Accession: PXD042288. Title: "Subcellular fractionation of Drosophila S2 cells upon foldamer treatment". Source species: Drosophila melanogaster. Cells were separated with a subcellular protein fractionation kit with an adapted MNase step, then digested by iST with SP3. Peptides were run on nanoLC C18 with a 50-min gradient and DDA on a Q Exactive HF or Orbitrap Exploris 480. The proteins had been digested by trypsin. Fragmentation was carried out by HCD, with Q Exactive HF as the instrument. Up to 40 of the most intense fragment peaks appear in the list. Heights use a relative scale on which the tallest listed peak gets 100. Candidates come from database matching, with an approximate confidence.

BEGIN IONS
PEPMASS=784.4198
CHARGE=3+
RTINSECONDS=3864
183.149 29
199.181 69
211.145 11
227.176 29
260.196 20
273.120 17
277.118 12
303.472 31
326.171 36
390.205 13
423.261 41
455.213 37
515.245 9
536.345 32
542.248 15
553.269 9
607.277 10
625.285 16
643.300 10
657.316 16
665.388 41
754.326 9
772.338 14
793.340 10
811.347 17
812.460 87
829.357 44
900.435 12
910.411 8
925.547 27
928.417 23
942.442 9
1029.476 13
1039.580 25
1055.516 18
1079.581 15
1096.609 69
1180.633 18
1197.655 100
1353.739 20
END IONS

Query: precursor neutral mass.
First m/z − 1.00728, then × 3: 2350.238 Da.

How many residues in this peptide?
21 amino acid residues.

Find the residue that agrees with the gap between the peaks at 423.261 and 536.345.
A difference of 113.084 is observed; it matches leucine or isoleucine (L/I), residue mass 113.084.

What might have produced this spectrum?
ILPIDESTEGVTGNLFEIYLK [high]

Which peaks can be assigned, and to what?
ion	m/z
internal LP-CO	183.149
a2	199.181
internal LP	211.145
b2	227.176
y2	260.196
internal TGN	273.120
internal FE	277.118
internal PID	326.171
internal LFE	390.205
y3	423.261
internal PIDE	455.213
y4	536.345
internal PIDES	542.248
internal FEIY	553.269
y5	665.388
y6	812.460
y7	925.547
y8	1039.580
b10	1055.516
y9-NH3	1079.581
y9	1096.609
y10-NH3	1180.633
y10	1197.655
y12	1353.739

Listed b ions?
b2 and b10.

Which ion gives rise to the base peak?
The peak at m/z 1197.655 is the ion y10, which here means the last 10 residues (TGNLFEIYLK), charge 1+.